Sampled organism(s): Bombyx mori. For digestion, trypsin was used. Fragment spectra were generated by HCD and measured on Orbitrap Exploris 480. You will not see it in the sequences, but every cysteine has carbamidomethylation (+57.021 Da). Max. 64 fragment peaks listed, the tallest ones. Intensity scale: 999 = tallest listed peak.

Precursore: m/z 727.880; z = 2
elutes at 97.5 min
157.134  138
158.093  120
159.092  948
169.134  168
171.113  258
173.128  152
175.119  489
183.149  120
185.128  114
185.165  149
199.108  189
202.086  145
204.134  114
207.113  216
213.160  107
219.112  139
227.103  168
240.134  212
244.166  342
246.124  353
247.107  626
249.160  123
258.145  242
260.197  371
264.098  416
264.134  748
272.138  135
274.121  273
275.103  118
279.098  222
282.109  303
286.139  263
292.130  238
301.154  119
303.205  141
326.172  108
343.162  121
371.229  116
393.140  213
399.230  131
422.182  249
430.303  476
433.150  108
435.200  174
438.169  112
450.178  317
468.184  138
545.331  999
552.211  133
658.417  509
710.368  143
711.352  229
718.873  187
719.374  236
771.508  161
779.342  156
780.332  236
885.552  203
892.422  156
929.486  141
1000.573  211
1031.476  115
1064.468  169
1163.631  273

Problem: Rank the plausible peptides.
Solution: QYYDNLIN(+0.98)GLLK (very strong)

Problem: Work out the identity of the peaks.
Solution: 260.197 y2 +LK | 430.303 y4 +GL | 545.331 y5 +N(+0.98) | 658.417 y6 +I | 771.508 y7 +L | 885.552 y8 +N | 1000.573 y9 +D | 1163.631 y10 +Y | 292.130 b2 +QY | 274.121 b2-H2O | 275.103 b2-NH3 | 438.169 b3-NH3 | 552.211 b4-H2O | 779.342 b6-H2O | 780.332 b6-NH3 | 892.422 b7-H2O | 1064.468 b9-H2O | 264.134 a2 | 718.873 parent-H2O++ | 719.374 parent-NH3++ | 286.139 internal-IN(+0.98)G | 343.162 internal-DNL | 393.140 internal-YDN

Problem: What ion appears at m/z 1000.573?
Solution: The peak at m/z 1000.573 belongs to y9, i.e. the last 9 residues (DNLINGLLK), charge 1+.

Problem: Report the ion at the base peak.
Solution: That peak, m/z 545.331, is y5: the last 5 residues (NGLLK), charge 1+.

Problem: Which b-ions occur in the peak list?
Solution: b2.

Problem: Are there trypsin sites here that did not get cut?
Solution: There are none.